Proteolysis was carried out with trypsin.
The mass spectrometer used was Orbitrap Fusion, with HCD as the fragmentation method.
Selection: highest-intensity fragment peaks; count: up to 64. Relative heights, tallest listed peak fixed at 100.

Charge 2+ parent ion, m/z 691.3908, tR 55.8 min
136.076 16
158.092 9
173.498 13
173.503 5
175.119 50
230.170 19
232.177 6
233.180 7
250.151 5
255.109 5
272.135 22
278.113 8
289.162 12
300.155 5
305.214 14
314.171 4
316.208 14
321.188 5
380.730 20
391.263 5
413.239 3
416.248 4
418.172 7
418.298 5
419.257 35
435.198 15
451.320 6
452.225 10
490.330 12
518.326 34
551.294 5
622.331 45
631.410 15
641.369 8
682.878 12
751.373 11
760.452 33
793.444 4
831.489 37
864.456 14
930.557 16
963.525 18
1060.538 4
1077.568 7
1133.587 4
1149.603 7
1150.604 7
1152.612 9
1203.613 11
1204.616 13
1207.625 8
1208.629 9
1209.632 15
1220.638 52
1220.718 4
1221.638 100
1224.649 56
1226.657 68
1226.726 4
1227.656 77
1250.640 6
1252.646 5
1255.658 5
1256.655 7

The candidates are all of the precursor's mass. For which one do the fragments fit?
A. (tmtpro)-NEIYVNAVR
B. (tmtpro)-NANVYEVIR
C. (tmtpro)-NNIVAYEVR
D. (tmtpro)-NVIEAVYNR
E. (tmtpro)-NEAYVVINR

(tmtpro)-NVIEAVYNR (D).

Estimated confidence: confident, 99%
Peaks accounted for: 136.076 [imm(Y)], 158.092 [y1-NH3], 175.119 [y1], 272.135 [y2-NH3], 289.162 [y2], 300.155 [internal EAV], 305.214 [tag ion], 314.171 [internal IEA], 391.263 [a1], 413.239 [internal VIEA], 419.257 [b1], 435.198 [y3-NH3], 452.225 [y3], 490.330 [a2], 518.326 [b2], 551.294 [y4], 622.331 [y5], 631.410 [b3], 682.878 [prec-NH3^2], 751.373 [y6], 760.452 [b4], 831.489 [b5], 864.456 [y7], 930.557 [b6], 963.525 [y8]